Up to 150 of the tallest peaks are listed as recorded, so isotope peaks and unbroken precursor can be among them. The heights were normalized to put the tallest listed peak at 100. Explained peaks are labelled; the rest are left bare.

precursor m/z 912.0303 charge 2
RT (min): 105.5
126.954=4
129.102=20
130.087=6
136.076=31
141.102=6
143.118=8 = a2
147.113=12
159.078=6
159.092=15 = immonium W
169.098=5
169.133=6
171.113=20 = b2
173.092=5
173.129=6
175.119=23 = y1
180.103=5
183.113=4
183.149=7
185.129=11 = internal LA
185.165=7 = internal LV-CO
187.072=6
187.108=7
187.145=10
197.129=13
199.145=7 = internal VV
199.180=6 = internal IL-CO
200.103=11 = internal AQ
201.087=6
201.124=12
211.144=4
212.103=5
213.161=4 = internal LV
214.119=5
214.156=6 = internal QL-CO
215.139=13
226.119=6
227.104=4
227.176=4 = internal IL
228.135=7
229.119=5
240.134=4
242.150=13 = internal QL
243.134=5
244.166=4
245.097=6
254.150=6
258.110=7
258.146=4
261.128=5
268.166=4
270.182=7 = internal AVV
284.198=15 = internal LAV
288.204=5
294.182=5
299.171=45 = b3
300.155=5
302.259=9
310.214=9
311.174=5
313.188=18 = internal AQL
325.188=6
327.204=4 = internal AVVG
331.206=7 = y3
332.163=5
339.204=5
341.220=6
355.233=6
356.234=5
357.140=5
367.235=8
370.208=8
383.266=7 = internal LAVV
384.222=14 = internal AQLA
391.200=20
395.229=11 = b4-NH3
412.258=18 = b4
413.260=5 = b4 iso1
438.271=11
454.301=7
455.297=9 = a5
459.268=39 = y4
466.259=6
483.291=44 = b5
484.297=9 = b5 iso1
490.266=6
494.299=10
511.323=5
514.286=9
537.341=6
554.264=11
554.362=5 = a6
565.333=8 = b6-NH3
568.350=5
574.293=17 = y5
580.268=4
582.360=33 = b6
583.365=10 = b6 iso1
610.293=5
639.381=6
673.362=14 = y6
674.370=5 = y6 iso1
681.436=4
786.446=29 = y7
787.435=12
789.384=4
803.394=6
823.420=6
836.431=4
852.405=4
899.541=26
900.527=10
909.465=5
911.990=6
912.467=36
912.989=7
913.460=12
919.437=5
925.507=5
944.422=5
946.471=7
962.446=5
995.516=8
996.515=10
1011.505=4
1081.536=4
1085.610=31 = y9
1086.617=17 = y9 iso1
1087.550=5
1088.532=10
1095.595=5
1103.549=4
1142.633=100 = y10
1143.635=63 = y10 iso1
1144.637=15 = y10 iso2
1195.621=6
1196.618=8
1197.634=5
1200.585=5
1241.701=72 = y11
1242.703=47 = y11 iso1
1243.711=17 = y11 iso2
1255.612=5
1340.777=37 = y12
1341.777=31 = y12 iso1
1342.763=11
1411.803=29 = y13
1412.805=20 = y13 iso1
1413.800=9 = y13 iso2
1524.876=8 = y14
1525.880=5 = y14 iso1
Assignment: VAQLAVVGWILVDQGVR - very strong, 99%
Calculated mass: 1822.0465 Da
Mass error: -0.3 ppm
Intensity explained: 58%
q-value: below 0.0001
Organism: Ectocarpus siliculosus
Probable co-eluting peptide: ITLADITVASALVYPM[+15.9949]K [z=2] - 147.113: y1 | 215.139: b2 | 391.200: y3 | 514.286: b5 | 554.264: y4 | 995.516: y9

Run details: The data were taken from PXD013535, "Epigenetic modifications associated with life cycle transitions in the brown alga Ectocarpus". The sample was obtained from Ectocarpus siliculosus. Recorded for this sample: strain: Ec32; material: histones from isolated nuclei; extract: acid-extracted histones, SDS-PAGE gel band, protease digest. Digestion: trypsin. The instrument was Q Exactive HF-X, and the fragmentation method was HCD.